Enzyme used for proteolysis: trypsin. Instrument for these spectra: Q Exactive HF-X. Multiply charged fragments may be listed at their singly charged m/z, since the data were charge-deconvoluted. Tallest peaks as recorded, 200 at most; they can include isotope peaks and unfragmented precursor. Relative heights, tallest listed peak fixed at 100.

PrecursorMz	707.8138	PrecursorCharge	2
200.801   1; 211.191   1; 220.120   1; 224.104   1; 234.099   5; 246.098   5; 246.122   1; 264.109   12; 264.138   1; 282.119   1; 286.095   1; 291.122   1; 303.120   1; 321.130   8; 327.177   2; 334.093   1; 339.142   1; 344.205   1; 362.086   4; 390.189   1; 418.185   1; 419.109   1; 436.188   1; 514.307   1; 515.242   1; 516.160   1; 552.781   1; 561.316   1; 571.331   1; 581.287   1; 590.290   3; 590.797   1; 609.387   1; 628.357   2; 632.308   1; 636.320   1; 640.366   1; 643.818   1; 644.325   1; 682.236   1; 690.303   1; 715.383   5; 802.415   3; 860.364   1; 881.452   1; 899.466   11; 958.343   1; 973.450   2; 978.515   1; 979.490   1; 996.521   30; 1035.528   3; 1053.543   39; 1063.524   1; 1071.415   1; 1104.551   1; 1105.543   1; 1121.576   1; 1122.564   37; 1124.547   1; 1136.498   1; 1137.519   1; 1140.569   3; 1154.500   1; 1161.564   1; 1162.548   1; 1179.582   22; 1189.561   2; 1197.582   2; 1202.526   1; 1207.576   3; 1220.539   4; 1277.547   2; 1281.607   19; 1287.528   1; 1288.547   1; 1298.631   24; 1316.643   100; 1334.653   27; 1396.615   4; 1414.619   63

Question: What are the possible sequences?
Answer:
* HGS[Phospho]GPPSSGGGLYR[Label:13C(6)] (99%)

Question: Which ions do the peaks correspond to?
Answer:
mz,ion
1414.619,parent+
1053.543,y11+
1122.564,y12-H3PO4+
996.521,y10+
1179.582,y13-H3PO4+
264.109,b3-H3PO4+
899.466,y9+
321.130,b4-H3PO4+
715.383,y7+
1220.539,y12+
362.086,b3+
1035.528,y11-H2O+
802.415,y8+
628.357,y6+
327.177,y2-NH3+
973.450,b12-H3PO4+
418.185,b5-H3PO4+
419.109,b4+
344.205,y2+
571.331,y5+
860.364,b11-H3PO4+
1202.526,y12-H2O+
978.515,y10-H2O+
682.236,b7-H2O+
958.343,b11+
516.160,b5+
979.490,y10-NH3+
334.093,a3+
881.452,y9-H2O+
514.307,y4+

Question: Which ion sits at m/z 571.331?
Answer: m/z 571.331 corresponds to y5+, i.e. the last 5 residues (GGLYR), charge 1+.

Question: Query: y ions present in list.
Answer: y2, y4, y5, y6, y7, y8, y9, y10, y11 and y12.

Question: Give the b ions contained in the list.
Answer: b3, b4, b5 and b11.